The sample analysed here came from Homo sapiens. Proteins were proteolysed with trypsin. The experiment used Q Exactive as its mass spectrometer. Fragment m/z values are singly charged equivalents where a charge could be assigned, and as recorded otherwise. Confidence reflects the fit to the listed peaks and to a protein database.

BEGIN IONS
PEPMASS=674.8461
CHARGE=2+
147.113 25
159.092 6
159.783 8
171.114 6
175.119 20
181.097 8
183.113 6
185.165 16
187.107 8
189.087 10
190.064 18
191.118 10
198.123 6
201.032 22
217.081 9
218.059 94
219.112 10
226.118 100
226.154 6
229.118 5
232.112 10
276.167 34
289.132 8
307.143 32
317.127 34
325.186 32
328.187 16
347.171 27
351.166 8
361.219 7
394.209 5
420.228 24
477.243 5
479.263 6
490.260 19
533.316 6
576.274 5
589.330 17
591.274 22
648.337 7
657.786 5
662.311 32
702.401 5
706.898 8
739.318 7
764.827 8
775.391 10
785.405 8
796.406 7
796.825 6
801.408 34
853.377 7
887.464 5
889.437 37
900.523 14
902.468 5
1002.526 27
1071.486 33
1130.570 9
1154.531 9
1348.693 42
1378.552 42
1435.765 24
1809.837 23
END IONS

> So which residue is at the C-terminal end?
Arginine [R].

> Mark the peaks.
175.119 y1 | 276.167 y2 | 591.274 y5 | 662.311 y6 | 775.391 y7 | 889.437 y8 | 1002.526 y9 | 1130.570 y10 | 219.112 b2 | 347.171 b3 | 191.118 a2 | 1348.693 p

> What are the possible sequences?
1) FAQLNLAAEDTR	99%

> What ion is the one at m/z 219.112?
Ion b2 is the peak at m/z 219.112: the first 2 residues (FA), charge 1+.

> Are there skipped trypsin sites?
The peptide contains none.

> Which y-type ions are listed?
y1, y2, y5, y6, y7, y8, y9 and y10.

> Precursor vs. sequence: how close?
Since the calculated m/z is 674.8464, the error works out to -0.5 ppm.